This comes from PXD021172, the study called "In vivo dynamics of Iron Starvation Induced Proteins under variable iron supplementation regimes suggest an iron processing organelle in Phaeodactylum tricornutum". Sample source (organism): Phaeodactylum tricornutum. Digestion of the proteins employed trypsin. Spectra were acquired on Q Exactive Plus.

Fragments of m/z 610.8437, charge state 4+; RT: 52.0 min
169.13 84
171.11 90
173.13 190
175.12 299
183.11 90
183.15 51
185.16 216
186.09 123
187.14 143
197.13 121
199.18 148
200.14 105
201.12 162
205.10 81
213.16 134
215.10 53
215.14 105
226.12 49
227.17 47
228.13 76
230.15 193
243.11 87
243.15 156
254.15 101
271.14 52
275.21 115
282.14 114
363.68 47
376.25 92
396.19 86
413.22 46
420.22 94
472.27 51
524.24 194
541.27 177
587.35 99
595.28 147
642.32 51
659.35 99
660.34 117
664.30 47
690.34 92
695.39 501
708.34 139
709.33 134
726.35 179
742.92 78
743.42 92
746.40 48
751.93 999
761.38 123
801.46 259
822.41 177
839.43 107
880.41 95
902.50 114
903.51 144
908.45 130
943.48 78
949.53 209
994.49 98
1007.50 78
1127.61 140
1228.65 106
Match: (+57.02)-QLNQANLVISEIRNETIATKK
Certainty: 80%
Peak labels: 275.21: y2, 376.25: y3, 587.35: y10++, 695.39: y12++, 751.93: y13++, 801.46: y14++, 186.09: b1, 413.22: b3, 541.27: b4, 726.35: b6, 839.43: b7, 742.92: y13-H2O++, 743.42: y13-NH3++, 282.14: b2-NH3, 396.19: b3-NH3, 524.24: b4-NH3, 595.28: b5-NH3, 708.34: b6-H2O, 709.33: b6-NH3, 822.41: b7-NH3, 173.13: int(IS-CO), 183.11: int(IS-H2O), 185.16: int(LV-CO), 187.14: int(TI-CO), 197.13: int(TI-H2O), 200.14: int(LN-CO), 201.12: int(IS), 213.16: int(LV), 215.14: int(TI), 228.13: int(LN), 230.15: int(TK), 243.11: int(NQ)